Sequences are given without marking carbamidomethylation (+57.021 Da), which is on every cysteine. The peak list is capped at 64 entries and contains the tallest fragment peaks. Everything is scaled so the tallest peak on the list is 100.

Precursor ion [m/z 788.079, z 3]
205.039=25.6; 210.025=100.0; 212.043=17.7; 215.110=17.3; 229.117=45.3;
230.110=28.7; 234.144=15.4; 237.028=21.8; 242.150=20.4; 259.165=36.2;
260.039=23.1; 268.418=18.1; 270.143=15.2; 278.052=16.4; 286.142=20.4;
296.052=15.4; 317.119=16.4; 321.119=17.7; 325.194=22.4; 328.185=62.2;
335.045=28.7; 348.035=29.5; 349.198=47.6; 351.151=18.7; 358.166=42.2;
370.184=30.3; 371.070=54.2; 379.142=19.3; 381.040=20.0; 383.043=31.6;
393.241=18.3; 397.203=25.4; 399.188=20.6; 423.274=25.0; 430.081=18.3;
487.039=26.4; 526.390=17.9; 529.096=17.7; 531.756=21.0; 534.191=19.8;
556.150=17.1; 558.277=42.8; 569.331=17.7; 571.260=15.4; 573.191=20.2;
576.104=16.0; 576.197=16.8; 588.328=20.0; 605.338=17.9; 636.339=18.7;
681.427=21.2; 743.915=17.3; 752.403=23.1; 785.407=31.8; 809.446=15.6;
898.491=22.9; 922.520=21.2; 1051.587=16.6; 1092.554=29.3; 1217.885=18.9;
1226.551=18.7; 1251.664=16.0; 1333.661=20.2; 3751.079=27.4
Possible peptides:
1) LAGVEVSELIQMDLDLFDVQK - 0.90
Mods: none
Elemental formula: C105H172N24O35S
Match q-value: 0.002
From protein: Vacuolar aminopeptidase 1 (APE1, P14904)
Location: 266-286
Taxon: Saccharomyces cerevisiae
Measured neutral mass: 2361.215 Da
Peak identities:
y5	636.339
y9	1092.554
b3	242.150
b6	569.331
b8	785.407
b9	898.491
y11-H2O	1333.661

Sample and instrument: The sample was obtained from Saccharomyces cerevisiae. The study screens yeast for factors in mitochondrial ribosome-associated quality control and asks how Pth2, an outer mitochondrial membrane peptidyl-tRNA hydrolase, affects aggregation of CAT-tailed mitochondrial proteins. Conditions of this sample: material: cells; treatment: GFP-Trap pull-down of NS-mtGFP; medium: SLac-Ura with 0.5% galactose; time: 20 h growth; extract: on-bead tryptic digest. Proteolysis: trypsin. The instrument used was impact II. Processing: isotope clusters collapsed and converted to charge 1; other peaks left as measured.